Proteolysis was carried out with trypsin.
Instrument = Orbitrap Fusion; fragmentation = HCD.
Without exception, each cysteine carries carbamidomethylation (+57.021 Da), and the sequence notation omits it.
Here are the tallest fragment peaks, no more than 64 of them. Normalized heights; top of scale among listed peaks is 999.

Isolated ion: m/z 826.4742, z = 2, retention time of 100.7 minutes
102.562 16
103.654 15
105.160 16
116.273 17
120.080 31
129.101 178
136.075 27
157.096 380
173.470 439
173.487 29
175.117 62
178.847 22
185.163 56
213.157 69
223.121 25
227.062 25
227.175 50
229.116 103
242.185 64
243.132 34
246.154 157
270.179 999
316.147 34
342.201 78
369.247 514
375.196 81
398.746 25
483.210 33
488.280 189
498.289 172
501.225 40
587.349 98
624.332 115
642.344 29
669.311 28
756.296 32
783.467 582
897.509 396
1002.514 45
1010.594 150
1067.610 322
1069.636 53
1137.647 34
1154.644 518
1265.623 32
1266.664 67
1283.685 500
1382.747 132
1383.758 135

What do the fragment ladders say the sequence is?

The precursor has m/z 826.4742 and charge 2+, which gives a neutral mass of 1650.934 Da.

The y series goes from the C-terminus, and its starting value is water plus a proton (19.018):
y1 175.117: +156.099 = R
y2 246.154: +71.037 = A
y3 375.196: +129.042 = E
y4 488.280: +113.084 = L/I
y5 587.349: +99.069 = V
y7 783.467: +196.118 = possibly P + V (order not shown)
y8 897.509: +114.042 = N
y9 1010.594: +113.085 = L/I
y10 1067.610: +57.016 = G
y11 1154.644: +87.034 = S
y12 1283.685: +129.041 = E
y13 1382.747: +99.062 = V
Going from the last y ion to the whole peptide (MH+): 269.19 = possibly L/I + R (order not shown)

Series: b; read from: N-terminus; start: a proton (1.007):
b 157.096: +156.089 = possibly R, or G + V (order not shown)
b 270.179: +113.083 = L/I
b 369.247: +99.068 = V
b 498.289: +129.042 = E
b 642.344: +144.055 = possibly G + S (order not shown)

From these steps alone: [gap 156.089]LVESGLN[gap 196.118]VLEAR. Mass does not tell L from I, so L stands for either.

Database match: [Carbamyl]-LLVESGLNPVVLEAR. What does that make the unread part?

The gap of 156.089 is [Carbamyl]-L, calculated 156.090.
The gap of 196.118 is PV, calculated 196.121.
Peptide mass: 1650.930 Da (calculated).

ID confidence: strong, 90%
Peak identities: {"129.101": "a1", "157.096": "b1", "175.117": "y1", "185.163": "internal LV-CO", "213.157": "internal LV", "229.116": "internal VE", "242.185": "a2", "243.132": "internal LE", "246.154": "y2", "270.179": "b2", "316.147": "internal VES", "342.201": "internal LVE", "369.247": "b3", "375.196": "y3", "488.280": "y4", "498.289": "b4", "587.349": "y5", "624.332": "b6-H2O", "642.344": "b6", "783.467": "y7", "897.509": "y8", "1010.594": "y9", "1067.610": "y10", "1154.644": "y11", "1266.664": "y12-NH3", "1283.685": "y12", "1382.747": "y13", "1383.758": "y13 isotope"}